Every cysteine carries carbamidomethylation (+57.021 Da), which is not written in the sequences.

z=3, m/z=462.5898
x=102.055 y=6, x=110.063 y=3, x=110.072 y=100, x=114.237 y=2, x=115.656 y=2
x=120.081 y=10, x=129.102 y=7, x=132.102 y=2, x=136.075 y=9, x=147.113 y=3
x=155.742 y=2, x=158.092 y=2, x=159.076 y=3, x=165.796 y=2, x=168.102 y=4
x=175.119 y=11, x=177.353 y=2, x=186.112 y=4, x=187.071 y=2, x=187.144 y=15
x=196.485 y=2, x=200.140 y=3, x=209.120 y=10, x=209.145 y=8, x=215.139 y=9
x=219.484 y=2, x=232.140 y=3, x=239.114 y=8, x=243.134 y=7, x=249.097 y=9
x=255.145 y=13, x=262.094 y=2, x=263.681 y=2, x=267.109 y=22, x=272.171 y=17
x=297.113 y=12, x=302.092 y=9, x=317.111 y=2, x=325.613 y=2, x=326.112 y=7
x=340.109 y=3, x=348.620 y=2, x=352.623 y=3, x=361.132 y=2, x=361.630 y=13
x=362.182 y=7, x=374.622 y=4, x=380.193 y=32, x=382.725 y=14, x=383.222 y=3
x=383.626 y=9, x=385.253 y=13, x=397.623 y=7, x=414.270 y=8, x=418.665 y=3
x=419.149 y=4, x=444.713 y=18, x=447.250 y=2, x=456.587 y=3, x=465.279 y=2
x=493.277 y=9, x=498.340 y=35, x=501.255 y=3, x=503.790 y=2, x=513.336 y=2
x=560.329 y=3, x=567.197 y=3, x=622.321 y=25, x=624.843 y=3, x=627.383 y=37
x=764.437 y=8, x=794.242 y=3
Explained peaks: immonium E at 102.055, immonium H at 110.072, y1-NH3 at 158.092, y1 at 175.119, internal EL-CO at 215.139, a2 at 239.114, internal EL at 243.134, b2-H2O at 249.097, y2-NH3 at 255.145, b2 at 267.109, y2 at 272.171, b3-H2O at 362.182, b3 at 380.193, y6++ at 382.725, y3 at 385.253, b7++ at 444.713, y7++ at 447.250, precursor-H2O+++ at 456.587, a4 at 465.279, b4 at 493.277, y4 at 498.340, b8++ at 501.255, y8++ at 503.790, y9++ at 560.329, b5 at 622.321, y10++ at 624.843, y5 at 627.383, y6 at 764.437
Candidate sequences:
  HELLEHELLPR, very strong, 99%
Modified residues: none
Formula: C62H100N18O18
Theoretical neutral mass: 1384.7463 Da
Precursor error: +0.9 ppm
Matched intensity: 67%
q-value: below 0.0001
Measured neutral mass: 1384.748 Da

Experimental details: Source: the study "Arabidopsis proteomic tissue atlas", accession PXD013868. Sample origin: Arabidopsis thaliana. Proteins were proteolysed with trypsin. The peptide ions were fragmented by HCD; the mass spectrometer was Q Exactive HF.